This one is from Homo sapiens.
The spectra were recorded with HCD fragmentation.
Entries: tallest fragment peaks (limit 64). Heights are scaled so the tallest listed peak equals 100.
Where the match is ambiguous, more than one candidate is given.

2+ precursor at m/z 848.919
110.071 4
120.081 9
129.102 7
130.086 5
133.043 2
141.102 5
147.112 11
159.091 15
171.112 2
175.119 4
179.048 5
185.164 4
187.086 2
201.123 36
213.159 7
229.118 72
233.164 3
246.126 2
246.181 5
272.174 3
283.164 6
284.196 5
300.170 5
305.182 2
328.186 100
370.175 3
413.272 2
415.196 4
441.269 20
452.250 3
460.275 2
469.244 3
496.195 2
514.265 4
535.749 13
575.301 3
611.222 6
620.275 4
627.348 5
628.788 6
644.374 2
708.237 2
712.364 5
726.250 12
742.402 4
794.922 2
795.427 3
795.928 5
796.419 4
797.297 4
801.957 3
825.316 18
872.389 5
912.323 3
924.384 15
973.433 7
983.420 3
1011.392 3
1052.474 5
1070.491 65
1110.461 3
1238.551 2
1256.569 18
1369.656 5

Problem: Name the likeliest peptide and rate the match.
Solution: DIVLWPTC(+57.02)HDDVVK
Confidence: very high

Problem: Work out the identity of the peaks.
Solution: b3 at 328.186 | b2 at 229.118 | y9 at 1070.491 | a2 at 201.123 | b4 at 441.269 | y10 at 1256.569 | imm. W at 159.091 | y9++ at 535.749 | int PTC(+57.02)HDD at 726.250 | y1 at 147.112 | y1-H2O at 129.102 | int IV at 213.159 | y8 at 973.433 | int PTC(+57.02)HD at 611.222 | y10++ at 628.788 | b5 at 627.348 | y9-H2O at 1052.474 | int LW at 300.170 | y1-NH3 at 130.086 | y11 at 1369.656 | y2 at 246.181 | y7 at 872.389 | y6 at 712.364 | y10-NH3++ at 620.275 | int IV-CO at 185.164 | imm. H at 110.071 | int LW-CO at 272.174 | y5 at 575.301 | y4 at 460.275 | a4 at 413.272 | imm. C(cam) at 133.043 | int PTC(+57.02)H at 496.195 | y10-H2O at 1238.551

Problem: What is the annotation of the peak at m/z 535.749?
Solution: The ion y9++ accounts for m/z 535.749: the last 9 residues (PTCHDDVVK), charge 2+.

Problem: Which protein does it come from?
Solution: Alkyldihydroxyacetonephosphate synthase, peroxisomal (AGPS, O00116), residues 207 to 220.

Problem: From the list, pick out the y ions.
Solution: y1, y2, y4, y5, y6, y7, y8, y9, y10 and y11.

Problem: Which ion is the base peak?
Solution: The peak at m/z 328.186 is assigned to b3, which represents the first 3 residues (DIV), charge 1+.